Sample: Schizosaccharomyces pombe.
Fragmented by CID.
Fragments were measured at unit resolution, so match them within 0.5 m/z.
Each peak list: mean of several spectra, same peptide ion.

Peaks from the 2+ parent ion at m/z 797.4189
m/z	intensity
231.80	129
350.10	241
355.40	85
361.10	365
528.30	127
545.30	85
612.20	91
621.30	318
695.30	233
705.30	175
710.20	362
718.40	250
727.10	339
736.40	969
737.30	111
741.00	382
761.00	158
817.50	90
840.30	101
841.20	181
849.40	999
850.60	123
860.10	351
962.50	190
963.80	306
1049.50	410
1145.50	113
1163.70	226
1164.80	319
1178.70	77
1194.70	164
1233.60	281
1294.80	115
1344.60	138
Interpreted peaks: 361.10 [y(3) +EGR]; 621.30 [y(5) +FI]; 736.40 [y(6) +D]; 849.40 [y(7) +L]; 962.50 [y(8) +L]; 1049.50 [y(9) +S]; 1163.70 [y(10) +N]; 1294.80 [y(11) +M]; 545.30 [b(5)]; 1233.60 [b(11)]; 718.40 [y(6)-H2O]; 1145.50 [y(10)-H2O]; 695.30 [y(12)-H2O 2+]; 528.30 [b(5)-NH3]; 1344.60 [b(12)-H2O]; 737.30 [y(6) iso1]; 850.60 [y(7) iso1]
Match: VSLMNSLLDFIEGR
Confidence: 99%
Mods: none; Molecular formula: C70H116N18O22S; Calculated mass: 1592.8232 Da; Intensity explained: 59%; Cleavages seen: 8 of 13; Protein: Nucleoporin nup186 (nup186, P78847); Residues: 1046-1059; Taxon: Schizosaccharomyces pombe